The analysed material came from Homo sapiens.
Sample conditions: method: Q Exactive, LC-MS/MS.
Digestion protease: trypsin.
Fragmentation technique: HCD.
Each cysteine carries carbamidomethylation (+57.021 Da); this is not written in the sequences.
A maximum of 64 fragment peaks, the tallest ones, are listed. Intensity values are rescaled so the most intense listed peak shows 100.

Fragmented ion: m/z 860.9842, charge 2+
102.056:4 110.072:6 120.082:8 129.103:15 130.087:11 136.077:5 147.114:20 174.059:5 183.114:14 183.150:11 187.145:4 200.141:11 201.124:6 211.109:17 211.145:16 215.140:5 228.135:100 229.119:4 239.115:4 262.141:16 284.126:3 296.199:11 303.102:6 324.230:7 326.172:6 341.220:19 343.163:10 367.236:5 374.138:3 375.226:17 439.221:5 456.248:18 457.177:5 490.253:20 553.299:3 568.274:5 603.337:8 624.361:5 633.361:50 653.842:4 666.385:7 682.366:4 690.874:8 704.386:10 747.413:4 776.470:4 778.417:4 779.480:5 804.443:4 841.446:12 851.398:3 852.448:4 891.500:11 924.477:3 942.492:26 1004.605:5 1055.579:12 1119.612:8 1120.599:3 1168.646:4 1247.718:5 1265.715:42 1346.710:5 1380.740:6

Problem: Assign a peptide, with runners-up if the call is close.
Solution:
* LNLDPLITHTLN(deam)LDK (confident, 99%)

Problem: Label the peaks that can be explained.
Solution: 228.135 = b2 | 633.361 = y11^2 | 1265.715 = y11 | 942.492 = y8 | 147.114 = y1 | 490.253 = y4 | 341.220 = b3 | 456.248 = b4 | 375.226 = y3 | 211.109 = b2-NH3 | 262.141 = y2 | 211.145 = internal-PL | 129.103 = y1-H2O | 1055.579 = y9 | 841.446 = y7 | 130.087 = y1-NH3 | 200.141 = a2 | 183.150 = internal-PL-CO | 343.163 = internal-NLD | 704.386 = y6 | 603.337 = y5 | 690.874 = y12^2 | 324.230 = internal-PLI | 666.385 = b6 | 201.124 = internal-LD-CO | 1380.740 = y12 | 110.072 = H immonium | 326.172 = internal-LDP | 624.361 = y11-H2O^2 | 439.221 = b4-NH3 | 215.140 = internal-IT | 239.115 = internal-TH | 804.443 = y14^2 | 187.145 = internal-IT-CO | 229.119 = internal-LD | 747.413 = y13^2 | 682.366 = y12-NH3^2 | 553.299 = b5 | 924.477 = y8-H2O

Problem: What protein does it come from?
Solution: Alcohol dehydrogenase 6 (ADH6, P28332), residues 341 to 355.

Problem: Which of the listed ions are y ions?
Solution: y1, y2, y3, y4, y5, y6, y7, y8, y9, y11, y12, y13 and y14.